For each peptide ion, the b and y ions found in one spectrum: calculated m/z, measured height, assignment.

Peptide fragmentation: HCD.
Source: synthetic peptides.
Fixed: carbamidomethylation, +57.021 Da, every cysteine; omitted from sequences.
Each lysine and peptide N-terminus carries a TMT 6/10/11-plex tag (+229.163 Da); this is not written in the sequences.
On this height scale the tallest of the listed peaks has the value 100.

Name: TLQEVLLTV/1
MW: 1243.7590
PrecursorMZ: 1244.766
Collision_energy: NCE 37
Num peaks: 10
219.134 1 y2+
331.218 30 b1+
444.302 26 b2+
544.370 9 y5+
572.361 42 b3+
673.413 31 y6+
701.403 100 b4+
800.472 59 b5+
913.556 30 b6+
1026.640 5 b7+

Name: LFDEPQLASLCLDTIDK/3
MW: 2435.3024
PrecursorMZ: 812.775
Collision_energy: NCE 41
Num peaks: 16
343.254 88 b1+
376.276 80 y1+
490.323 11 b2+
491.303 51 y2+
604.387 15 y3+
605.350 43 b3+
705.434 22 y4+
734.392 100 b4+
820.461 16 y5+
831.445 7 b5+
933.545 7 y6+
959.504 58 b6+
1072.588 9 b7+
1093.576 7 y7+
1143.625 7 b8+
1230.657 4 b9+

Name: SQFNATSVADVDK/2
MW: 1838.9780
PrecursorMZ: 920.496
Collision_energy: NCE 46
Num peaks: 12
317.202 98 b1+
376.276 99 y1+
445.261 100 b2+
491.303 21 y2+
590.371 29 y3+
592.329 43 b3+
705.398 10 y4+
706.372 78 b4+
776.435 7 y5+
777.409 27 b5+
878.457 11 b6+
965.489 12 b7+

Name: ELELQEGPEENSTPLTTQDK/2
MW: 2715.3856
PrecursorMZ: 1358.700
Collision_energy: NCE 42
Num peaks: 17
359.213 67 b1+
376.276 63 y1+
472.297 36 b2+
491.303 15 y2+
601.339 100 b3+
619.361 12 y3+
714.424 30 b4+
720.409 13 y4+
821.457 11 y5+
842.482 24 b5+
934.541 1 y6+
971.525 13 b6+
1028.546 7 b7+
1031.593 15 y7+
1132.641 1 y8+
1219.673 2 y9+
1254.641 2 b9+

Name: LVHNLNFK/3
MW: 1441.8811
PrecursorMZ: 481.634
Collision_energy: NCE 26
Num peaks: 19
290.194 24 b3++
319.197 2 y3++
343.254 1 b1+
347.216 100 b4++
375.739 1 y4++
376.276 19 y1+
403.758 38 b5++
432.761 1 y5++
442.323 12 b2+
460.779 25 b6++
501.290 1 y6++
523.344 31 y2+
534.314 6 b7++
579.382 20 b3+
637.387 56 y3+
693.424 5 b4+
750.471 16 y4+
806.509 1 b5+
864.514 4 y5+

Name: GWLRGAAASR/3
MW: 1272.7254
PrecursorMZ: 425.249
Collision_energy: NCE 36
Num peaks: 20
159.092 42 immonium W
175.119 66 y1+
262.151 10 y2+
287.192 24 b1+
333.188 21 y3+
344.696 4 y7++
371.732 19 b4++
400.242 4 b5++
401.238 10 y8++
404.225 38 y4+
435.761 9 b6++
471.280 32 b7++
473.271 85 b2+
475.262 21 y5+
494.278 8 y9++
506.798 28 b8++
532.284 100 y6+
550.314 32 b9++
586.355 30 b3+
941.552 4 b7+

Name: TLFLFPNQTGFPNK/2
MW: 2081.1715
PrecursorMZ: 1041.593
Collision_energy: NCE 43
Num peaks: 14
331.218 54 b1+
376.276 28 y1+
444.302 75 b2+
490.319 8 y2+
587.371 71 y3+
591.370 100 b3+
704.454 47 b4+
734.440 8 y4+
791.461 9 y5+
851.523 14 b5+
892.509 5 y6+
1020.568 2 y7+
1134.610 2 y8+
1231.663 4 y9+

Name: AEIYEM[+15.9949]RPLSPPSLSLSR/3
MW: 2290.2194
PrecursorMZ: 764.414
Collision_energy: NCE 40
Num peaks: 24
175.119 66 y1+
262.151 11 y2+
301.207 42 b1+
375.235 7 y3+
380.222 5 y7++
428.748 14 y8++
430.250 100 b2+
462.267 11 y4+
543.334 81 b3+
569.792 2 b7++
575.351 9 y5+
577.332 7 y11++
655.383 13 y12++
662.383 12 y6+
706.397 60 b4+
718.376 7 b10++
759.436 36 y7+
835.440 59 b5+
856.489 61 y8+
858.945 3 b13++
943.521 29 y9+
1015.545 3 b16++
1056.605 11 y10+
1153.658 81 y11+